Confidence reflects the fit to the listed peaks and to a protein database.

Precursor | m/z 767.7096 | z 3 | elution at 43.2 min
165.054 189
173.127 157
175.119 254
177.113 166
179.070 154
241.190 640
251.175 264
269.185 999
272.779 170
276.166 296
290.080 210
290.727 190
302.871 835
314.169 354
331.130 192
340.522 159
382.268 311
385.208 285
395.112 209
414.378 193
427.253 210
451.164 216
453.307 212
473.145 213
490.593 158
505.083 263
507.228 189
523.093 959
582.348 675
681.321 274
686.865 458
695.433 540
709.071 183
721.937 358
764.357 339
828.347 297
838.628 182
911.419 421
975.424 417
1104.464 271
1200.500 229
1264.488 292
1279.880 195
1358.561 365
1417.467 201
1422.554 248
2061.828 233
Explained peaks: {"y_1": 175.119, "a_2": 241.190, "b_2-H2O": 251.175, "b_2": 269.185, "y_2": 276.166, "int(C(+57.02)E)": 290.080, "int(IAE)": 314.169, "b_3": 382.268, "int(AELA)": 385.208, "int(LIAE)": 427.253, "b_4": 453.307, "b_5": 582.348, "y_5": 681.321, "b_6": 695.433, "y_6-CH4SO": 764.357, "y_6": 828.347, "y_7-CH4SO": 911.419, "y_7": 975.424, "y_8": 1104.464, "y_9-CH4SO": 1200.500, "y_9": 1264.488, "y_11-CH4SO": 1358.561, "y_11": 1422.554}
Candidate sequences: {"(+42.01)-LLIAELAISAC(+57.02)EFM(+15.99)FEETR": 0.85}
Modified residues: acetylation on the N-terminus, carbamidomethylation on C11 and oxidation on M14
Molecular formula: C102H161N23O33S2
Monoisotopic mass: 2300.1069 Da
Precursor mass error: +0.0 ppm
Intensity explained: 57%
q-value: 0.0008
Protein: Long-chain specific acyl-CoA dehydrogenase, mitochondrial (Acadl, P51174)
Taxon: Mus musculus
Neutral mass: 2300.107 Da

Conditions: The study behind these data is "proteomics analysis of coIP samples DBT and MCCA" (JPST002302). The sample comes from Mus musculus. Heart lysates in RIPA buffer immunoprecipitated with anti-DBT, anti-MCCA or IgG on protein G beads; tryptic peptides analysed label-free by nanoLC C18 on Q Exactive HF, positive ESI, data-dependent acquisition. The sample: genotype: wild type; treatment: IgG control pull-down. enzyme=trypsin. Acquired with HCD fragmentation.